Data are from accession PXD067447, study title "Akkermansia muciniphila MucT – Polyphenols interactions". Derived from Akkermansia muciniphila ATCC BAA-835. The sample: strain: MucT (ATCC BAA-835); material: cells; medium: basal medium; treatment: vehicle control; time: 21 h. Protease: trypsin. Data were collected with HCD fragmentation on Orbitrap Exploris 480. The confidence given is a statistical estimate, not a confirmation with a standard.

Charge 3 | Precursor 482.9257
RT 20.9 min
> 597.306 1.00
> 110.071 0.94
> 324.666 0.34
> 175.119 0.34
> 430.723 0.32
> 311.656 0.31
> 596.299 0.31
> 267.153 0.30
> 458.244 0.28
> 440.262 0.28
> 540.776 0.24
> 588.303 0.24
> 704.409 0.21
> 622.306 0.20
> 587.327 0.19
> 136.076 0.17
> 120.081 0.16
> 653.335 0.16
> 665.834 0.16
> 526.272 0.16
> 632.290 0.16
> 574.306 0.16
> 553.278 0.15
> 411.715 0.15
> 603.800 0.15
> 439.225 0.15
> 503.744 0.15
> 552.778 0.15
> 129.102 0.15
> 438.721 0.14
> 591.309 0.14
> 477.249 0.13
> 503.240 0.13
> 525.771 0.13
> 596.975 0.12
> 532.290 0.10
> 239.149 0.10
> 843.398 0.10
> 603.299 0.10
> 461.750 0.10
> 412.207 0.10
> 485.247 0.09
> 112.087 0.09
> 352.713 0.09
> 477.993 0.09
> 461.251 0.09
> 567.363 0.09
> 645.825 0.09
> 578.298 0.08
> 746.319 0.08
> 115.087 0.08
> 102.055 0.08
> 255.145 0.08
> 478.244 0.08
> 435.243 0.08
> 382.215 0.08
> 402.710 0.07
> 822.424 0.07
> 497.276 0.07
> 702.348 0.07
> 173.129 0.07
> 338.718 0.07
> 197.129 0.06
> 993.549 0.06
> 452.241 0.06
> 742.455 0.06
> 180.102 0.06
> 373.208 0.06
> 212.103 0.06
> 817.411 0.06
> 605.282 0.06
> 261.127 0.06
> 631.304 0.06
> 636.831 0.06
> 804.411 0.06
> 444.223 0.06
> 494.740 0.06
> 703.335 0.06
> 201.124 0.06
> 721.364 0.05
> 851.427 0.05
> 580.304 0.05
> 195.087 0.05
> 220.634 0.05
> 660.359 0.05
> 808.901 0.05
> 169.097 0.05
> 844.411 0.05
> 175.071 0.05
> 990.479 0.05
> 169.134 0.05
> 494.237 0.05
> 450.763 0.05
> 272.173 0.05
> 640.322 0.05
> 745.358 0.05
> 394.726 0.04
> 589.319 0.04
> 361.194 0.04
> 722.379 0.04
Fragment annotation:
175.119 y1
272.173 y2
440.262 y4
220.634 y4 2+
587.327 y5
702.348 y6
458.244 y8 2+
596.299 y10 2+
532.290 b4
589.319 b5
373.208 b6 2+
430.723 b7 2+
552.778 b9 2+
588.303 b10 2+
636.831 b11 2+
255.145 y2-NH3
665.834 y11-NH3 2+
239.149 b2-NH3
120.081 b2-NH3 2+
843.398 b7-NH3
990.479 b8-NH3
477.249 precursor-NH3 3+
102.055 E immonium
112.087 R-NH3 immonium
553.278 b9 2+ 13C
Proposed sequence: VRFEGRDFPAPR 99%
Molecular formula: C65H99N21O17; Monoisotopic mass: 1445.7528 Da; Precursor error: +1.7 ppm; Matched intensity: 29%; Cleavages seen: 9 of 11; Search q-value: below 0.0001; Taxon: Akkermansia muciniphila; Stretches of unproven order: V1-R2, F3-E4